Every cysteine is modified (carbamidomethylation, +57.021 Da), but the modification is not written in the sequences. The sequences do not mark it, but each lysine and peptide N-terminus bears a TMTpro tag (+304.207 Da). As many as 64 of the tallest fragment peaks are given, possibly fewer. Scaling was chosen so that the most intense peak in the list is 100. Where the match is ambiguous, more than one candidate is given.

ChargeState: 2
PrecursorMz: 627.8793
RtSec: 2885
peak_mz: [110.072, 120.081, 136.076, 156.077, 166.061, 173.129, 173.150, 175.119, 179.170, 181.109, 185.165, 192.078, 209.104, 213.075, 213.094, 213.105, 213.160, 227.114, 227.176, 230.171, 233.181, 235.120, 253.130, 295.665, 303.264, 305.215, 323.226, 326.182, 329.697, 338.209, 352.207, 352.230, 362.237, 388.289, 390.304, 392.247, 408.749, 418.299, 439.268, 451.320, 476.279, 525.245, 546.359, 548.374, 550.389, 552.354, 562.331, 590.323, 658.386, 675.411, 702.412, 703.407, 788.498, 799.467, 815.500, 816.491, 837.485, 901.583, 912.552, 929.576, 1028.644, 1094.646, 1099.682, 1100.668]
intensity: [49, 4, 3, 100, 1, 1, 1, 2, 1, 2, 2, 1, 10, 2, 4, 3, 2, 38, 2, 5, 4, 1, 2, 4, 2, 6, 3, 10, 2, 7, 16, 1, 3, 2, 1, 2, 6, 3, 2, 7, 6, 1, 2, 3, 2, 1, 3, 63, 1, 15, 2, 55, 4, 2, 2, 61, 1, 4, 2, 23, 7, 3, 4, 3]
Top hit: GNNILIVAH
Probability: 99%
Formula: C50[13C]7H96N14[15N]2O15 | Theoretical neutral mass: 1253.7417 Da | Error: +1.9 ppm | Share of listed intensity explained: 80% | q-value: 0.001 | Source protein: Ubiquitin-associated and SH3 domain-containing protein B (UBASH3B, Q8TF42) | Protein positions: 568-576 | Residues whose order the peaks leave open: none
Annotated peaks:
* 156.077 = y1
* 590.323 = b3
* 816.491 = b5
* 703.407 = b4
* 110.072 = imm(H)
* 227.114 = y2
* 929.576 = b6
* 675.411 = a4
* 209.104 = y2-18
* 326.182 = y3
* 1028.644 = b7
* 305.215 = whole tag
* 476.279 = b2
* 1099.682 = b8
* 788.498 = a5
* 901.583 = a6
* 362.237 = b1
* 562.331 = a3
* 439.268 = y4
* 912.552 = b6-17
* 213.160 = int IV
* 185.165 = int IV-28
* 799.467 = b5-17
* 227.176 = int IL
* 552.354 = y5

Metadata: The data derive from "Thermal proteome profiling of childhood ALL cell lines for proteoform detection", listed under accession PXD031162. The sample derives from Homo sapiens. Sample details: material: cells; health: childhood B cell precursor acute lymphoblastic leukemia; extract: soluble protein after heat treatment; fraction: 55. The digestion used trypsin. Mass spectrometer Q Exactive HF, fragmentation HCD.